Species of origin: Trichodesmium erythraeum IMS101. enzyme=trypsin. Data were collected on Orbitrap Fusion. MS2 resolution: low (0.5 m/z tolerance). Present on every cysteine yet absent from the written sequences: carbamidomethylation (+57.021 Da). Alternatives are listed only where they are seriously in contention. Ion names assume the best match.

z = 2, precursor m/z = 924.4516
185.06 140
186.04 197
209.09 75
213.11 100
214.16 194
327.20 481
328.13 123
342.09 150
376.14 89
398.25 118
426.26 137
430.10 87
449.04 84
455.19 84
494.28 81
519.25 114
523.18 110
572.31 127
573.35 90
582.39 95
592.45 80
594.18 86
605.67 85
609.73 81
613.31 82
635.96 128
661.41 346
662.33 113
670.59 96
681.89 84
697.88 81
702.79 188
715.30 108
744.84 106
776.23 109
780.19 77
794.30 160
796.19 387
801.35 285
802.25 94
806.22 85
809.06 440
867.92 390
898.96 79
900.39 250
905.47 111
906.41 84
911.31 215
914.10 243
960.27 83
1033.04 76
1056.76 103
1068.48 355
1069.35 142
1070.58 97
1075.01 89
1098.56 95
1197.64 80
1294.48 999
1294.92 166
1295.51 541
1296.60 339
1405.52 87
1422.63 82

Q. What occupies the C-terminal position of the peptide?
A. The residue is arginine (R).

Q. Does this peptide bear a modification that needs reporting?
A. No, none.

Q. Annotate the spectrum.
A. 661.41 is y6; 776.23 is y7; 905.47 is y8; 1068.48 is y9; 1197.64 is y10; 1294.48 is y11; 1422.63 is y12; 867.92 is y15++; 213.11 is b2; 327.20 is b3; 426.26 is b4; 398.25 is a4; 662.33 is y6 isotope; 1069.35 is y9 isotope

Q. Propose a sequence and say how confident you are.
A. IVNVQPEYEDCAALAR
Est. probability: 99%
Alternative assignments: none